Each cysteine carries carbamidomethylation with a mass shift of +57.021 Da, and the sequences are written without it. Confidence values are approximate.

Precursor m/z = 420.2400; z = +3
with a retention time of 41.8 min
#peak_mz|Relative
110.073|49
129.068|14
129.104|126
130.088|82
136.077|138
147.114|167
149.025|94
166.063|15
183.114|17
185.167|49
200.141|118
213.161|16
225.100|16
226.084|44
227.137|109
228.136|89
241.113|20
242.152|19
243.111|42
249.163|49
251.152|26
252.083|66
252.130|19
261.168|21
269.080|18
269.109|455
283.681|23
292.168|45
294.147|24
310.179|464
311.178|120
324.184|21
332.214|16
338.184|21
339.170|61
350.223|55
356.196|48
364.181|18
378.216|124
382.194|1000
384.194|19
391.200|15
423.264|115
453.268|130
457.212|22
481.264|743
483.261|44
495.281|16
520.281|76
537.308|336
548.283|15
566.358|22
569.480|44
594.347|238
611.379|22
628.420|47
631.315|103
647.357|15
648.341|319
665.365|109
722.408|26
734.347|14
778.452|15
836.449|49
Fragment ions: 382.194 is b3 | 481.264 is b4 | 310.179 is y2 | 269.109 is b2 | 537.308 is y4 | 648.341 is y5-NH3 | 594.347 is b5 | 147.114 is y1 | 136.077 is immonium Y | 453.268 is a4 | 129.104 is y1-H2O | 200.141 is internal-NI-CO | 423.264 is y3 | 665.365 is y5 | 228.136 is internal-NI | 130.088 is y1-NH3 | 520.281 is y4-NH3 | 350.223 is internal-HLV | 110.073 is immonium H | 836.449 is b7 | 185.167 is internal-LV-CO | 356.196 is internal-LQN | 292.168 is y2-H2O | 243.111 is internal-QN | 251.152 is internal-HL | 722.408 is b6 | 241.113 is a2 | 242.152 is internal-LQ | 364.181 is b3-H2O | 213.161 is internal-LV | 778.452 is y6 | 391.200 is internal-NIY
Possible sequences:
1) MHLVLQNIYK: very high
PTMs: none
Chemical formula: C58H95N15O14S
Calculated monoisotopic mass: 1257.6904 Da
Error: +6.2 ppm
Bonds covered: 8 of 9
Residues whose order the peaks leave open: M1-H2

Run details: The origin of the sample is Homo sapiens. Proteolysis: trypsin. The method of fragmentation was HCD.